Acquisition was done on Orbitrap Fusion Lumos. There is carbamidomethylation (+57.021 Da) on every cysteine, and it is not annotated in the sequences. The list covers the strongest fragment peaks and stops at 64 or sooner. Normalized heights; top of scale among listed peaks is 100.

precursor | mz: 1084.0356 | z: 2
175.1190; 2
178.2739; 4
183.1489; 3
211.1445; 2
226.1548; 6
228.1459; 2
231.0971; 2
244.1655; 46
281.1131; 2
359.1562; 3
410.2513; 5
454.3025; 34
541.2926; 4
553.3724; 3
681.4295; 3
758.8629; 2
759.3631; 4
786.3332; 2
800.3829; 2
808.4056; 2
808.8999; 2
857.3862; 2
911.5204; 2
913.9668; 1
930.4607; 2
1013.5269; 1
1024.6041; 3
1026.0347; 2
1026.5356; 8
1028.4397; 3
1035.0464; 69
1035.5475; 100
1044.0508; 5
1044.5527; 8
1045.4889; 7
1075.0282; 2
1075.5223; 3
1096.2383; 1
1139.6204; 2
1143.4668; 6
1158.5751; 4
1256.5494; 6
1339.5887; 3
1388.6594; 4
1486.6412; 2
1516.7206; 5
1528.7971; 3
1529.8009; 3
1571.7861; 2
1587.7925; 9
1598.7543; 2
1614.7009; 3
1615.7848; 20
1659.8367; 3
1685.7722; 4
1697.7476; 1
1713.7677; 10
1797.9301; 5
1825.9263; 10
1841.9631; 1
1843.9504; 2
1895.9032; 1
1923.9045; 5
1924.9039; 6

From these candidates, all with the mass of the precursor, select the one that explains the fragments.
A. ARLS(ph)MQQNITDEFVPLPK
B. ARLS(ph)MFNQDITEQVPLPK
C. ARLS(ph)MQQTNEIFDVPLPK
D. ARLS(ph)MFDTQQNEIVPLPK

B

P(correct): 99%
Fragment assignments:
- internal PL-CO, 183.1489
- internal PL, 211.1445
- y2-H2O, 226.1548
- b2, 228.1459
- internal TE, 231.0971
- y2, 244.1655
- internal TEQ, 359.1562
- b4-H3PO4, 410.2513
- y4, 454.3025
- b5-H3PO4, 541.2926
- y5, 553.3724
- y6, 681.4295
- b13-H3PO4++, 758.8629
- b13-H3PO4++ isotope, 759.3631
- b6, 786.3332
- b14-H3PO4++, 808.4056
- b14-H3PO4++ isotope, 808.8999
- b14++, 857.3862
- y8, 911.5204
- b8-H3PO4, 930.4607
- y9, 1024.6041
- b8, 1028.4397
- prec-H3PO4++, 1035.0464
- prec-H3PO4++ isotope, 1035.5475
- b9-H3PO4, 1045.4889
- prec-H2O++, 1075.0282
- prec-NH3++, 1075.5223
- b9, 1143.4668
- b10-H3PO4, 1158.5751
- b10, 1256.5494
- b11-H2O, 1339.5887
- b12-H3PO4, 1388.6594
- b12, 1486.6412
- b13-H3PO4, 1516.7206
- y13, 1528.7971
- y13 isotope, 1529.8009
- b13, 1614.7009
- b14-H3PO4, 1615.7848
- y14, 1659.8367
- a14, 1685.7722
- b14, 1713.7677
- b16-H3PO4, 1825.9263
- y16-H3PO4, 1841.9631
- a16, 1895.9032
- b16, 1923.9045
- b16 isotope, 1924.9039